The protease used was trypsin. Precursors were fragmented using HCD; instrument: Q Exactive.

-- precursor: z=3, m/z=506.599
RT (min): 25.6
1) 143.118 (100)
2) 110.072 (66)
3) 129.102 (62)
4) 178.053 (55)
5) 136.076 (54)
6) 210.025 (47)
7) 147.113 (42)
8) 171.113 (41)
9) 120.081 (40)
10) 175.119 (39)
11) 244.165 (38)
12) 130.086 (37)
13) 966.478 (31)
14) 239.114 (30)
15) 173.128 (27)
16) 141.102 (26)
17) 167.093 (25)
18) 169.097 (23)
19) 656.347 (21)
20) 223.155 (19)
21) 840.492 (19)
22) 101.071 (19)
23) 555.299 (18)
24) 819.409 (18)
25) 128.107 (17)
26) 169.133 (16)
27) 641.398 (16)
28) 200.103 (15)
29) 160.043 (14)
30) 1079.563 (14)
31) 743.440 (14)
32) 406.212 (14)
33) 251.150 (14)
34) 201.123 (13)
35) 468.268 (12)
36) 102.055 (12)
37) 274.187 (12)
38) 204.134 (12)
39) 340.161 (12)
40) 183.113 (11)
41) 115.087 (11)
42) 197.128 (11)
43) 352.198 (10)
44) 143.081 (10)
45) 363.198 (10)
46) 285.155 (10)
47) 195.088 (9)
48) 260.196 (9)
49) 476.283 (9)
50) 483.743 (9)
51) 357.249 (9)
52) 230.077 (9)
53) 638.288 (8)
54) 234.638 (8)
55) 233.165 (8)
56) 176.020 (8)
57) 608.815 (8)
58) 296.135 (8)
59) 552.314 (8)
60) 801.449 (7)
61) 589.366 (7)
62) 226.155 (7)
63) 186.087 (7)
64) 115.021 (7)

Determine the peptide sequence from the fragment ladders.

The precursor m/z of 506.599 at charge 3+ translates to a neutral mass of 1516.775 Da.

y ladder, starting at 19.018 for water plus a proton, read from the C-terminus:
y1 175.119: +156.101 = R
y2 274.187: +99.068 = V
y3 468.268: +194.081 = H(+57.02)
y4 555.299: +87.031 = S
y5 656.347: +101.048 = T
y6 819.409: +163.062 = Y
y7 966.478: +147.069 = F
y8 1079.563: +113.085 = L/I
Step from the final y ion to the whole peptide (MH+): 438.22 = an unread stretch

Stepping through the b ions from the N-terminus, beginning from a proton (1.007):
b2 201.123: +200.116 = a gap that fits L/I + S, or T + V (order open)
b? 552.314: +351.191 = an unread stretch

Joining the ladders at b 201.123 and y 1079.563: 238.10 = a gap that fits H + T (order open)

These singly charged ions give only part of the sequence: (200.116 Da)(238.10 Da)LFYTSH(cam)VR. Any L could be I.

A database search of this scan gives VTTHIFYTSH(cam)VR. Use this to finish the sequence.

Gap 200.116 -> VT (200.116)
Gap 238.10 -> TH (238.107)
Whole peptide: calculated 1516.779 Da, measured 1516.775.

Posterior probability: 0.90
Matched peaks:
mz,ion
110.072,imm(H)
120.081,imm(F)
136.076,imm(Y)
173.128,a2
175.119,y1
183.113,b2-H2O
201.123,b2
234.638,y3^2
274.187,y2
340.161,TTH internal
352.198,THI internal
406.212,y9^3
468.268,y3
483.743,y7^2
552.314,b5
555.299,y4
608.815,y9^2
656.347,y5
819.409,y6
966.478,y7
1079.563,y8